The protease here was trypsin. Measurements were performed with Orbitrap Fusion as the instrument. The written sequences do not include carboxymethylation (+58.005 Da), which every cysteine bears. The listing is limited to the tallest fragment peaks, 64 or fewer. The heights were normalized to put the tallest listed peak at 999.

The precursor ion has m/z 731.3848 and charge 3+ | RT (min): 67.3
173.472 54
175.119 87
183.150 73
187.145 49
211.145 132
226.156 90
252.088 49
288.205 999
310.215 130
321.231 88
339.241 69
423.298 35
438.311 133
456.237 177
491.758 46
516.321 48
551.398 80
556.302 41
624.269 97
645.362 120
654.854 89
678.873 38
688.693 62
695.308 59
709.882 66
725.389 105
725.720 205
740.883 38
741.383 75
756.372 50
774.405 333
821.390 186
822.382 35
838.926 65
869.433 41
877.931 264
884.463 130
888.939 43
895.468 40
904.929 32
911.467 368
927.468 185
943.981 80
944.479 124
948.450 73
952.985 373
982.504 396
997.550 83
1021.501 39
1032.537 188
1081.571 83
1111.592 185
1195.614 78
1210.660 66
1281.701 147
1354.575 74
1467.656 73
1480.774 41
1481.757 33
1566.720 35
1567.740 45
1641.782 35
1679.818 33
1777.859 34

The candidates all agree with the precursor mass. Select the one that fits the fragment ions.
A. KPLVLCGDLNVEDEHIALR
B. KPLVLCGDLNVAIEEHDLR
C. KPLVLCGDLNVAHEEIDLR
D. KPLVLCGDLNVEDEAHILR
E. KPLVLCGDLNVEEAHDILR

C. The number of matched b and y ions is 23 for A, 27 for B, 32 for C, 23 for D and 25 for E.

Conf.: confident, 99%
Peak labels:
y1+	175.119
b4-NH3++	211.145
b2+	226.156
y2+	288.205
int(PLV)	310.215
b3-H2O+	321.231
b3+	339.241
int(PLVL)	423.298
b4+	438.311
y7++	456.237
y8++	491.758
y4+	516.321
b5+	551.398
b10++	556.302
y5+	645.362
y11++	654.854
y18+++	688.693
b13++	709.882
p-H2O+++	725.389
p-NH3+++	725.720
y13++	740.883
y6+	774.405
y14++	821.390
b15++	838.926
y15++	877.931
b8+	884.463
b16++	895.468
y7+	911.467
y16++	927.468
b17-H2O++	943.981
b17-NH3++	944.479
b17++	952.985
y8+	982.504
b9+	997.550
y18++	1032.537
y9+	1081.571
b10+	1111.592
y10+	1195.614
b11+	1210.660
b12+	1281.701
y14+	1641.782